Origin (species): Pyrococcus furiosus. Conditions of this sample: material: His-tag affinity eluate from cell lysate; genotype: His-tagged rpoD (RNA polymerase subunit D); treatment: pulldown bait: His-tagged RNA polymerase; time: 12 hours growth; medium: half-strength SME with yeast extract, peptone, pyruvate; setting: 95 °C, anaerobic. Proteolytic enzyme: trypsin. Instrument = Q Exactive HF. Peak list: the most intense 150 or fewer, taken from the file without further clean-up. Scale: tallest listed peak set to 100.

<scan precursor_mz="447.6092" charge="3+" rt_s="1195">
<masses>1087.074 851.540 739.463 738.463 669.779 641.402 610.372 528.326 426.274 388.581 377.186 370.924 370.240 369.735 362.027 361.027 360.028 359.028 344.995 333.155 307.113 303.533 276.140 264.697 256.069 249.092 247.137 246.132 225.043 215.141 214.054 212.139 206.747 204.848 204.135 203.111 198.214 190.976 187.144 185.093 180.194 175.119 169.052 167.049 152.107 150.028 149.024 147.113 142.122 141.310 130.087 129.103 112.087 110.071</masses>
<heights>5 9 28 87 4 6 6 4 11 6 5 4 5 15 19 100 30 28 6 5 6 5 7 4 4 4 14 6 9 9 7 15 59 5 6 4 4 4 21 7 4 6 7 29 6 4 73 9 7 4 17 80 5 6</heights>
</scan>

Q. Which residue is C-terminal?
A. Lysine (K)

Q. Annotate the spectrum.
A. [(147.113, "y1 +K"), (528.326, "y4 +RPQ"), (641.402, "y5 +L"), (738.463, "y6 +P"), (369.735, "y6^2"), (851.540, "y7 +L"), (426.274, "y7^2"), (215.141, "b2 +LT"), (129.103, "y1-18"), (130.087, "y1-17"), (187.144, "a2"), (377.186, "int. TM[Oxidation]K"), (112.087, "immonium R-17"), (739.463, "y6 iso1")]

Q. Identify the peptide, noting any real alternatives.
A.
#1 LTM[Oxidation]KLPLRPQK	99%

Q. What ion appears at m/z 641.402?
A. It is y5 at m/z 641.402: the last 5 residues (LRPQK), charge 1+.

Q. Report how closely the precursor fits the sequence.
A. Using the theoretical m/z of 447.6076, one obtains an error of +3.6 ppm.